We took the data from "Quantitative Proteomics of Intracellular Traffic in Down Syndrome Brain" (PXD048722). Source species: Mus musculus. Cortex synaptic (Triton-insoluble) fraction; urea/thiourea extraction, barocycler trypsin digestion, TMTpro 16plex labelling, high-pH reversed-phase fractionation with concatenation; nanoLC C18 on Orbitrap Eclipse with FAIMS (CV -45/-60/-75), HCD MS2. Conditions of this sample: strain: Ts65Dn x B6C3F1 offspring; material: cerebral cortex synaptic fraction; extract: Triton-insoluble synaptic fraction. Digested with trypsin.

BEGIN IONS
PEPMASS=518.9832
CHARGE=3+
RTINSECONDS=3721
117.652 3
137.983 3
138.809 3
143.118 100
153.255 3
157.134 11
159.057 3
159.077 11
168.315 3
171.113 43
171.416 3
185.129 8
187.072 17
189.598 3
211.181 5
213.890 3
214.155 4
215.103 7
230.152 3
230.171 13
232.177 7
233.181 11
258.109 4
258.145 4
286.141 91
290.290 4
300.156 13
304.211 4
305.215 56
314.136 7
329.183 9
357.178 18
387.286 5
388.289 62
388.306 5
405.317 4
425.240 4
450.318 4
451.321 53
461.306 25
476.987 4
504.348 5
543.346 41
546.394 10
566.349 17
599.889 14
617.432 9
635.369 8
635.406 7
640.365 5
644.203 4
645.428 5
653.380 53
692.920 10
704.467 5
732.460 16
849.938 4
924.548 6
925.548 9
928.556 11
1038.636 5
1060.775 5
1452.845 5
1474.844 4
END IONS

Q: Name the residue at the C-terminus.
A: Lysine [K].

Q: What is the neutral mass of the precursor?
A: It is 1553.928 Da, since (m/z − 1.00728) × 3 gives that value.

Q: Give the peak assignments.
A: {"451.321": "y1 +K(+304.21)", "566.349": "y2 +D", "653.380": "y3 +S", "543.346": "y4++ +K(+304.21)", "599.889": "y5++ +L", "635.406": "y6++ +A", "692.920": "y7++ +D", "171.113": "b2 +AV", "286.141": "b3 +D", "357.178": "b4 +A", "635.369": "y3-H2O", "143.118": "a2", "258.145": "a3", "329.183": "a4", "157.134": "internal-AL-CO", "159.077": "internal-DA-CO", "185.129": "internal-AL", "187.072": "internal-DA", "215.103": "internal-VD", "300.156": "internal-DAL", "546.394": "internal-LK(+304.21)", "617.432": "internal-ALK(+304.21)", "704.467": "internal-ALK(+304.21)S", "732.460": "internal-DALK(+304.21)", "305.215": "tag ion"}

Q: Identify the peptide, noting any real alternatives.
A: {"AVDALK(+304.21)SDK(+304.21)": 0.99}

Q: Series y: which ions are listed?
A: y1, y2, y3, y4, y5, y6 and y7.

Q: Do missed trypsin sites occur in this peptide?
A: 1, located after K6.